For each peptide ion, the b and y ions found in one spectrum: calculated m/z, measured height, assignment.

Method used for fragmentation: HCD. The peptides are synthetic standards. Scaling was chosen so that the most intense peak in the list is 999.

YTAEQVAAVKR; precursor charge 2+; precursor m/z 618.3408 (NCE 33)
175.1190 = 280 [y1]
265.1183 = 330 [b2]
303.2139 = 120 [y2]
336.1554 = 60 [b3]
386.2454 = 60 [y7++]
402.2823 = 120 [y3]
450.7667 = 110 [y8++]
465.1980 = 120 [b4]
473.3195 = 240 [y4]
486.2853 = 370 [y9++]
536.8091 = 310 [y10++]
544.3566 = 969 [y5]
593.2566 = 70 [b5]
643.4250 = 759 [y6]
692.3250 = 30 [b6]
763.3621 = 20 [b7]
771.4835 = 789 [y7]
900.5261 = 609 [y8]
971.5632 = 999 [y9]
1072.6110 = 190 [y10]

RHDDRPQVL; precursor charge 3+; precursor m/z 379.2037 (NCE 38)
132.1019 = 772 [y1]
147.5873 = 613 [b2++]
205.1008 = 204 [b3++]
231.1703 = 45 [y2]
262.6142 = 136 [b4++]
294.1673 = 386 [b2]
340.6648 = 818 [b5++]
364.2085 = 23 [y6++]
389.1912 = 726 [b6++]
409.1942 = 908 [b3]
453.2205 = 999 [b7++]
524.2212 = 999 [b4]
680.3223 = 68 [b5]
777.3751 = 114 [b6]

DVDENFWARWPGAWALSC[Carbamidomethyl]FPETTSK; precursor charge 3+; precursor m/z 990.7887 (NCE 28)
147.1128 = 40 [y1]
215.1026 = 130 [b2]
234.1448 = 110 [y2]
330.1296 = 130 [b3]
335.1925 = 120 [y3]
436.2402 = 230 [y4]
459.1722 = 50 [b4]
565.2828 = 60 [y5]
573.2151 = 60 [b5]
660.2938 = 40 [b10++]
662.3356 = 979 [y6]
720.2835 = 160 [b6]
737.3309 = 60 [b12++]
772.8495 = 190 [b13++]
809.4039 = 460 [y7]
826.3929 = 190 [y15++]
865.8892 = 160 [b14++]
901.4077 = 390 [b15++]
919.4326 = 80 [y16++]
957.9497 = 50 [b16++]
969.4346 = 430 [y8]
977.4000 = 40 [b8]
997.4831 = 260 [y17++]
1033.0016 = 270 [y18++]
1056.4667 = 999 [y9]
1126.0413 = 290 [y19++]
1133.5011 = 370 [b9]
1169.5507 = 529 [y10]
1199.5756 = 140 [y20++]
1240.5878 = 380 [y11]
1256.5969 = 150 [y21++]
1319.5803 = 380 [b10]
1378.6317 = 60 [y23++]
1426.6671 = 170 [y12]
1473.6545 = 50 [b12]
1544.6917 = 260 [b13]
1554.7257 = 50 [y14]
1651.7784 = 50 [y15]
1730.7710 = 70 [b14]
1801.8081 = 40 [b15]

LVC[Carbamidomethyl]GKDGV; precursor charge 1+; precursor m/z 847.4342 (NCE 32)
213.1598 = 150 [b2]
373.1904 = 360 [b3]
418.2296 = 390 [y4]
430.2119 = 90 [b4]
475.2511 = 450 [y5]
558.3068 = 170 [b5]
635.2817 = 999 [y6]
673.3338 = 509 [b6]
730.3552 = 190 [b7]
734.3502 = 170 [y7]